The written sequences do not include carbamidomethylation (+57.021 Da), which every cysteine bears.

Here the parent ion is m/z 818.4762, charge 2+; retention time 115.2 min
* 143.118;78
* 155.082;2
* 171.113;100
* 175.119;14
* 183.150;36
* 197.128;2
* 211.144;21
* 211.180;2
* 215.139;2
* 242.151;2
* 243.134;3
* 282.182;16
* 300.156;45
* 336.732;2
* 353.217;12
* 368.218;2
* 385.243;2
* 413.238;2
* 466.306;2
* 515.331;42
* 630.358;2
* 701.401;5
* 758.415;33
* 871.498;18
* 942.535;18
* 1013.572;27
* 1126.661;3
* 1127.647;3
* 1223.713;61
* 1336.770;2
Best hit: GLELPIAALGADGALVR
Estimated probability: 99%
Mods: none | Chemical formula: C73H126N20O22 | Calculated monoisotopic mass: 1634.9356 Da | Mass error: +1.4 ppm | Matched intensity: 97% | Cleavages seen: 12 of 16 | Neutral mass: 1634.938 Da | Order not fixed by the main ion series: G1-L2, G13-V16
What each peak is: a2 143.118, b2 171.113, y1 175.119, int. LP-CO 183.150, int. LP 211.144, int. LE-CO 215.139, int. ALG 242.151, int. LE 243.134, int. PIA 282.182, b3 300.156, int. PIAA 353.217, a4 385.243, b4 413.238, y5 515.331, y6 630.358, y7 701.401, y8 758.415, y9 871.498, y10 942.535, y11 1013.572, y12 1126.661, y13 1223.713

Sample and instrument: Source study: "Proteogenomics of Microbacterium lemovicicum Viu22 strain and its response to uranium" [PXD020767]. Sample species: Microbacterium sp. LEw-1055. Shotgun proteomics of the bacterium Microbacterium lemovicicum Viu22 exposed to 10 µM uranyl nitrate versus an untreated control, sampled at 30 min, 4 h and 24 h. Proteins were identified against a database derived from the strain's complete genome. The peptides result from digestion with trypsin. The peptides were measured on Q Exactive HF.